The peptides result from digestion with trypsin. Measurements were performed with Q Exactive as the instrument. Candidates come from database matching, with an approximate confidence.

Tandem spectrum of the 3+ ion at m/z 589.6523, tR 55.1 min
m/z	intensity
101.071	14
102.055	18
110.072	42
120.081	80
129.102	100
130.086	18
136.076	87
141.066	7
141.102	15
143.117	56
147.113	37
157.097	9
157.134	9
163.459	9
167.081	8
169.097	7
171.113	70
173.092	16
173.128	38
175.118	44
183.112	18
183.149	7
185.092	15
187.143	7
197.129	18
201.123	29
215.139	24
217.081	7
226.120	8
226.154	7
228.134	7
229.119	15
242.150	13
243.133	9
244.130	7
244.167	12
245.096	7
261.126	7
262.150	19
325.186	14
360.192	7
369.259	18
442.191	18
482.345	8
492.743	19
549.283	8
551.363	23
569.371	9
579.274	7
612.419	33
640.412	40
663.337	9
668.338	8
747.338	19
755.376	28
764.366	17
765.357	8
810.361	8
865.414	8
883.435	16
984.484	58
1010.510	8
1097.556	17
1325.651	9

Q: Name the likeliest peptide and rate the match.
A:
#1 VAATVDLITQSHAGLDR (99%)

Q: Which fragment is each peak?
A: imm Q 101.071 | imm H 110.072 | a(2) 143.117 | b(2) 171.113 | y(1) 175.118 | int. AAT-H2O 226.120 | b(3) 242.150 | int. AAT 244.130 | b(4)-H2O 325.186 | y(9)++ 492.743 | y(10)++ 549.283 | y(12)++ 663.337 | y(6) 668.338 | y(7) 755.376 | y(8)-H2O 865.414 | y(8) 883.435 | y(9) 984.484 | y(10) 1097.556

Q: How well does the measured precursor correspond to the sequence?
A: By calculation the m/z is 589.6514, which means an error of +1.6 ppm.